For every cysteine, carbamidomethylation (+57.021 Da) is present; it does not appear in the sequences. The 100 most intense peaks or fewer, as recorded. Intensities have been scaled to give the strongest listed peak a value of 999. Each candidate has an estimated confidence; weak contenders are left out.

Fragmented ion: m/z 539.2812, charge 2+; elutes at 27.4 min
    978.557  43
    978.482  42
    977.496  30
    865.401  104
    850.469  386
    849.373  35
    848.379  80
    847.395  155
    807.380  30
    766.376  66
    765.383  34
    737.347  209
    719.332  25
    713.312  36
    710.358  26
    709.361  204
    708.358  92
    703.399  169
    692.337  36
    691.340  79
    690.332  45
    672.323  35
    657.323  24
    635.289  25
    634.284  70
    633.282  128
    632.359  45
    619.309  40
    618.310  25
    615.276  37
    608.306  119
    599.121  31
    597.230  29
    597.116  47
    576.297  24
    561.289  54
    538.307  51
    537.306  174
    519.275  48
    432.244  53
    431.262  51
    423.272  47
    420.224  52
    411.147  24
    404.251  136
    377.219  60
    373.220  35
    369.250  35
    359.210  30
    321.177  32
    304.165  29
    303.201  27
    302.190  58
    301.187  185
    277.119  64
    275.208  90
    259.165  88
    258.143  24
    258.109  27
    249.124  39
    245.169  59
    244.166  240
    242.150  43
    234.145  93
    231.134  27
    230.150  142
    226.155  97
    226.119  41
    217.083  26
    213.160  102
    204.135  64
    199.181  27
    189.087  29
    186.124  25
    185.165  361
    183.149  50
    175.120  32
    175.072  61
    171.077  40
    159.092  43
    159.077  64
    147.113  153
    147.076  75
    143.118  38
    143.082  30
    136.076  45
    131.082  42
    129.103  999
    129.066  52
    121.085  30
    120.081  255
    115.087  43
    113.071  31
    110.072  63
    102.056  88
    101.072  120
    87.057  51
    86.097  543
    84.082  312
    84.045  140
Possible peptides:
- VLQESTWSK, confident, 99%
Mods: none | Elemental formula: C48H76N12O16 | Calculated mass: 1076.5502 Da | Bond coverage: 7 of 8 | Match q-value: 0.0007 | Protein: S-adenosylmethionine-homocysteine S-methyltransferase (SAM4, A0A1D8PEB0) | Position in protein: 269-277 | Residues the ladder does not order: S5-T6
Peak assignments: 84.045 imm(E-H2O); 84.082 imm(K-NH3); 86.097 imm(L/I); 101.072 imm(Q); 102.056 imm(E); 129.103 y1-H2O; 147.113 y1; 159.092 imm(W); 185.165 a2; 213.160 b2; 234.145 y2; 420.224 y3; 608.306 y5; 719.332 y6-H2O; 737.347 y6; 847.395 y7-H2O; 848.379 y7-NH3; 865.401 y7; 978.482 y8

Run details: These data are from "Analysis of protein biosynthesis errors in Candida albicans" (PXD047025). The sample comes from Candida albicans. Experimental condition: strain: T0; genotype: wild type; material: cells; medium: YPD; time: exponential phase (OD 1.0-1.5). Proteolytic enzyme: trypsin. Tandem mass spectra were obtained on Q Exactive.